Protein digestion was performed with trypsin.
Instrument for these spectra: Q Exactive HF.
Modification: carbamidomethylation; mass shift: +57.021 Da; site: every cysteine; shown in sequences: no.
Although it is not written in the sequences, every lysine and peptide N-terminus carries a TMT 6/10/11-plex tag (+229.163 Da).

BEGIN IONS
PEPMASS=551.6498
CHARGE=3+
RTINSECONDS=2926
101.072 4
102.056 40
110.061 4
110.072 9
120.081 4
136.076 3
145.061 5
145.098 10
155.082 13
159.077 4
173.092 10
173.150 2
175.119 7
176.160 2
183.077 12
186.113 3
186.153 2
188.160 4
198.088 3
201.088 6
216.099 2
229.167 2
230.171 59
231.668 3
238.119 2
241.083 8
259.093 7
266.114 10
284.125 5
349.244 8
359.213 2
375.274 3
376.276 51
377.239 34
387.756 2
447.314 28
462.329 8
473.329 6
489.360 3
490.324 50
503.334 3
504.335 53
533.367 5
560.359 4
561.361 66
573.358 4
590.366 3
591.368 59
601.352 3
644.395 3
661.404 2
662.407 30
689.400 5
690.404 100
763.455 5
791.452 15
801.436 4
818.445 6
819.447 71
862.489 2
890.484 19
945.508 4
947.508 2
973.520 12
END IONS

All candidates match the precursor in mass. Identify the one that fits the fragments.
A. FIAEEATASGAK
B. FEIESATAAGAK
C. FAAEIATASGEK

The peptide is FIAEEATASGAK (A).

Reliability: confident, 99%
Fragment assignments:
| m/z | ion |
|---|---|
| 376.28 | y1 |
| 447.31 | y2 |
| 504.34 | y3 |
| 591.37 | y4 |
| 662.41 | y5 |
| 763.46 | y6 |
| 377.24 | b1 |
| 490.32 | b2 |
| 561.36 | b3 |
| 690.40 | b4 |
| 819.45 | b5 |
| 890.48 | b6 |
| 573.36 | y4-H2O |
| 644.40 | y5-H2O |
| 801.44 | b5-H2O |
| 973.52 | b7-H2O |
| 349.24 | a1 |
| 462.33 | a2 |
| 533.37 | a3 |
| 791.45 | a5 |
| 862.49 | a6 |
| 145.06 | SG internal |
| 145.10 | AT-CO internal |
| 155.08 | AT-H2O internal |
| 159.08 | AS internal |
| 173.09 | AT internal |
| 183.08 | AE-H2O internal |
| 198.09 | ASG-H2O internal |
| 201.09 | AE internal |
| 216.10 | ASG internal |
| 241.08 | EE-H2O internal |
| 259.09 | EE internal |
| 102.06 | immonium E |
| 120.08 | immonium F |
| 230.17 | whole tag |